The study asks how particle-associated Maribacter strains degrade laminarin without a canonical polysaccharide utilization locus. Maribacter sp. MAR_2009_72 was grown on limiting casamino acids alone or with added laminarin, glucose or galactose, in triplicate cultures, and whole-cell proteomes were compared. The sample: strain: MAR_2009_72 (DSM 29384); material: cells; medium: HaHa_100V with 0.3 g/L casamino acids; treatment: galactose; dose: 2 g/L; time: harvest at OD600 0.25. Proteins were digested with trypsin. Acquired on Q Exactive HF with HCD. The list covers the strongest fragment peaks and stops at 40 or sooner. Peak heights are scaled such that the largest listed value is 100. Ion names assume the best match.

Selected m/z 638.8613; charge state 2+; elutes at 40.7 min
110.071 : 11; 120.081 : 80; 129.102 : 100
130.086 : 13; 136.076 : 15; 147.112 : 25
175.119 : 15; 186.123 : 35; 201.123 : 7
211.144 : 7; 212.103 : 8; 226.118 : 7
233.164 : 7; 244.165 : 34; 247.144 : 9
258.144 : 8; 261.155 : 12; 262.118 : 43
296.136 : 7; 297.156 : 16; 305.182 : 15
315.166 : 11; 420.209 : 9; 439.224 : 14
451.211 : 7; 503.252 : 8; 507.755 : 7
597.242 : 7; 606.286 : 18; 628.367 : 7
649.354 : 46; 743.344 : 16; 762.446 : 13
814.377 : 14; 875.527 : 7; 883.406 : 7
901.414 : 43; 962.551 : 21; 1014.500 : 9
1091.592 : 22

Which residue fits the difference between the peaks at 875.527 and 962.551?
The residue matching the gap of 87.024 is serine (S), residue mass 87.032.

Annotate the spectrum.
129.10 [y1-H2O] | 130.09 [y1-NH3] | 136.08 [immonium Y] | 147.11 [y1] | 186.12 [b2] | 258.14 [b5^2] | 297.16 [b3-H2O] | 315.17 [b3] | 439.22 [y3] | 503.25 [int. PIYE] | 628.37 [b6] | 649.35 [y5] | 762.45 [y6] | 875.53 [y7] | 962.55 [y8] | 1091.59 [y9]

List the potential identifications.
- GKESLLPIYEK - very high, 99%

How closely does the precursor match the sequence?
A theoretical m/z of 638.8610 puts the error at +0.5 ppm.

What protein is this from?
DUF5655 domain-containing protein (SAMN05192545_0135, A0ABY0TYQ7, Maribacter dokdonensis), residues 77 to 87; the same sequence is also encoded elsewhere (other genes: 1).